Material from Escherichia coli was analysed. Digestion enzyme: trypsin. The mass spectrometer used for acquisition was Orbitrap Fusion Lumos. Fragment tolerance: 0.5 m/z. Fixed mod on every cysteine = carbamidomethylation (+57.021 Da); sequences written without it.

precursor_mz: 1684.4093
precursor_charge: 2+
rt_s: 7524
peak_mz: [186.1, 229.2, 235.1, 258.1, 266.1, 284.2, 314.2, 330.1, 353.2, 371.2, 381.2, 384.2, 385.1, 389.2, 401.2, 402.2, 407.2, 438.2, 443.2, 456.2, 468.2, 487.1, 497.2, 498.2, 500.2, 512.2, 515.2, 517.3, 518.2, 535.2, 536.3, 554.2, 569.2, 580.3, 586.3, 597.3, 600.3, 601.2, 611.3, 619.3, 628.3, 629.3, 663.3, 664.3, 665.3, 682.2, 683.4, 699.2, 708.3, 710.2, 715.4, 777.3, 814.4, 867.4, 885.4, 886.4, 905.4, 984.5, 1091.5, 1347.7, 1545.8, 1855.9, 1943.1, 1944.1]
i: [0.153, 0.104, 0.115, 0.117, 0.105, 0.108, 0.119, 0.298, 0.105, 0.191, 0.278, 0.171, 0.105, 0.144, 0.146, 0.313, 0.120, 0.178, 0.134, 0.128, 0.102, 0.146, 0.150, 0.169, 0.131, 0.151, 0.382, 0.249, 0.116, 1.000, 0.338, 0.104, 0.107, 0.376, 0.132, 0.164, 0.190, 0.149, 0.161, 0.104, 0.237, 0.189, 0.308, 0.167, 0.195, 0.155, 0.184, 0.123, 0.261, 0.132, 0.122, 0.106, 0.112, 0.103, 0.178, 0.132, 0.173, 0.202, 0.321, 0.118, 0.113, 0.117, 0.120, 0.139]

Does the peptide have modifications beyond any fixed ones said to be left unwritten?
The answer is no.

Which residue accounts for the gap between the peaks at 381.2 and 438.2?
The peaks are 57.0 apart, matching glycine (G) with residue mass 57.0.

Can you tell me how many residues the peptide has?
Its length is 33 residues.

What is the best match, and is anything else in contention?
GKTDLISVAVEPTDSPVIAQALAGEEIKPGPHK
Probability correct: 0.99

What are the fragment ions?
535.2 y5, 515.2 b5, 536.3 y5 M+1, 1091.5 y10, 402.2 b4, 663.3 y6, 381.2 y3, 517.3 y5-H2O, 628.3 b6, 984.5 b10, 600.3 a6, 885.4 b9, 438.2 y4, 905.4 y8, 384.2 b4-H2O, 498.2 b5-NH3, 664.3 y6 M+1, 611.3 b6-NH3, 186.1 b2, 497.2 b5-H2O, 487.1 a5, 715.4 b7, 1545.8 y15, 814.4 b8, 284.2 y2, 266.1 y2-H2O, 867.4 b9-H2O